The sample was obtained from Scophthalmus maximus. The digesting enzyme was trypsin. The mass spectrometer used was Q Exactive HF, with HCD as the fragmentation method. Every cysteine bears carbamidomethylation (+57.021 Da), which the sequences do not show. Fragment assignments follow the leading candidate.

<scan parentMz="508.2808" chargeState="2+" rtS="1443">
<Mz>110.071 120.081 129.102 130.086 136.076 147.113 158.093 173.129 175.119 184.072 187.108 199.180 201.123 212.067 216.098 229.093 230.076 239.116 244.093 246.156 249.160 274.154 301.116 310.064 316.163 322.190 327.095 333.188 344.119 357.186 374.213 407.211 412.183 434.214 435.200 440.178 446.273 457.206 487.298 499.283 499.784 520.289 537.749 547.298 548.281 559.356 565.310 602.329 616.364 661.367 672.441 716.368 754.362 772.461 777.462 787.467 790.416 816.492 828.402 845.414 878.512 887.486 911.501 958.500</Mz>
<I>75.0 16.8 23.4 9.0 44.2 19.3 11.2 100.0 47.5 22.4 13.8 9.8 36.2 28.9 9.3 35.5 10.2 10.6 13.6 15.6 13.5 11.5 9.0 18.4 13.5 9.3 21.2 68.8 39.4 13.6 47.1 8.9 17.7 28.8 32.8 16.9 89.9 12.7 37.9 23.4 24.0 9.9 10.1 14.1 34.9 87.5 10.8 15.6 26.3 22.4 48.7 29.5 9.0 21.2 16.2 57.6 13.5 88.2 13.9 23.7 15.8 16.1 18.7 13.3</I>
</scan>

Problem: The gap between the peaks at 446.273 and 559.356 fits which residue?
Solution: Observed 113.083, residue mass 113.084, matched to leucine or isoleucine (L/I).

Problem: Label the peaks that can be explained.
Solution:
158.093 → y1-NH3
175.119 → y1
212.067 → b2-NH3
229.093 → b2
316.163 → y3-NH3
327.095 → b3-NH3
333.188 → y3
344.119 → b3
440.178 → b4-NH3
446.273 → y4
457.206 → b4
559.356 → y5
672.441 → y6
787.467 → y7

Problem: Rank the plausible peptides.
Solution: NNDLLIGTR (prob. 99%)
Probable co-eluting peptide: QSVHLLENDLQAR (3+), giving b2 216.098, y2 246.156, y3 374.213, y4 487.298, b5 565.310, y5 602.329, y6 716.368, y7 845.414, y8 958.500